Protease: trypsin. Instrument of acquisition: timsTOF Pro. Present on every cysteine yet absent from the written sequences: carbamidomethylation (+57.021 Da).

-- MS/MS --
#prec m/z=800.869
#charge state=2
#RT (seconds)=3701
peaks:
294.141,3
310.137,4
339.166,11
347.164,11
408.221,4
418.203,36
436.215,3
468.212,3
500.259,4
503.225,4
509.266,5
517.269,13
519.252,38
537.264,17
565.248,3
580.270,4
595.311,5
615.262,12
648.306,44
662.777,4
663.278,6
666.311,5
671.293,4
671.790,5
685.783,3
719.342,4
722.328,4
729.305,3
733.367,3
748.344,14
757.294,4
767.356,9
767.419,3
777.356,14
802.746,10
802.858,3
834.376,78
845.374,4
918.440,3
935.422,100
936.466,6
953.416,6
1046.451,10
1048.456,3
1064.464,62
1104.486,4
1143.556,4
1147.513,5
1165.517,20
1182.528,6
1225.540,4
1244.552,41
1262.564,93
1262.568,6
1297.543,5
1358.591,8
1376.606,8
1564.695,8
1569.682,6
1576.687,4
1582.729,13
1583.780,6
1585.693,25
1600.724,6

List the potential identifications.
1) (pyro)-QLNPTETGEMVAGDR (confident)

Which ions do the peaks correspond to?
y3 at 347.164; y4 at 418.203; y5 at 517.269; y6 at 648.306; y7 at 777.356; y8 at 834.376; y9 at 935.422; y9(2+) at 468.212; y10 at 1064.464; y11 at 1165.517; y12 at 1262.568; y13 at 1376.606; b3 at 339.166; b4 at 436.215; b5 at 537.264; b6 at 666.311; b7 at 767.356; b9 at 953.416; y10-H2O at 1046.451; y11-H2O at 1147.513; y12-H2O at 1244.552; y13-H2O at 1358.591; b5-H2O at 519.252; a4 at 408.221; p at 1600.724; int. PTETGE at 615.262

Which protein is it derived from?
Serpin peptidase inhibitor, clade G (C1 inhibitor), member 1 (LOC115191959, A0A673Y844, Salmo trutta), residues 157 to 171.

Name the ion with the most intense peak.
m/z 935.422 is due to y9, that is, the last 9 residues (TGEMVAGDR), charge 1+.

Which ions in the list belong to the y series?
y3, y4, y5, y6, y7, y8, y9, y10, y11, y12 and y13.